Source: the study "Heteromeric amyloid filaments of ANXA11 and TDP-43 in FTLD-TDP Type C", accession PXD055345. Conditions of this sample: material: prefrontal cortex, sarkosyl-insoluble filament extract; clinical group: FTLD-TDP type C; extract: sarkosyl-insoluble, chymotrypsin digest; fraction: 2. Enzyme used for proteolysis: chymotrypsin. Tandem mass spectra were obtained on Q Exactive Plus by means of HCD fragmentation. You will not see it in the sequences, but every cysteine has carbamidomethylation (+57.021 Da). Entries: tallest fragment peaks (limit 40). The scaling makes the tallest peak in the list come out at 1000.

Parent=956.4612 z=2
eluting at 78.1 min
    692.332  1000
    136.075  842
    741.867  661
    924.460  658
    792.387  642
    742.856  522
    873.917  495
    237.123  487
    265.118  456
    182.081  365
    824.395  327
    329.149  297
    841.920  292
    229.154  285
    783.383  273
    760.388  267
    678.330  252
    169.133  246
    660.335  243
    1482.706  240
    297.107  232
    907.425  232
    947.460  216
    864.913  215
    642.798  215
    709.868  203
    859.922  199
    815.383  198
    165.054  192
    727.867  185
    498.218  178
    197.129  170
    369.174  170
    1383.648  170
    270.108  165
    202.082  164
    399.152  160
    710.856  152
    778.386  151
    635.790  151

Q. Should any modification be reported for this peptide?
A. Yes, the peptide has oxidation on M10.

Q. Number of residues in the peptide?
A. It contains 16 residues.

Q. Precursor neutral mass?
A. 1910.908 Da [(m/z − 1.00728) × 2].

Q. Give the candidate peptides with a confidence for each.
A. VPGDEPREKM[+15.9949]DLVTYF
Estimated probability: 0.99
Other possibilities: none

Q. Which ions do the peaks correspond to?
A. 136.08 -> immonium Y; 169.13 -> a2; 197.13 -> b2; 237.12 -> internal TY-CO; 265.12 -> internal TY; 270.11 -> internal PGD; 329.15 -> y2; 369.17 -> b4; 399.15 -> internal PGDE; 498.22 -> b5; 635.79 -> b11(2+); 692.33 -> b12(2+); 741.87 -> b13(2+); 783.38 -> b14-H2O(2+); 792.39 -> b14(2+); 864.91 -> b15-H2O(2+); 873.92 -> b15(2+); 924.46 -> prec-CH4SO(2+); 947.46 -> prec-H2O(2+); 1383.65 -> b12; 1482.71 -> b13

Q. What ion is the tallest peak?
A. It is b12(2+) at m/z 692.332: the first 12 residues (VPGDEPREKMDL), charge 2+.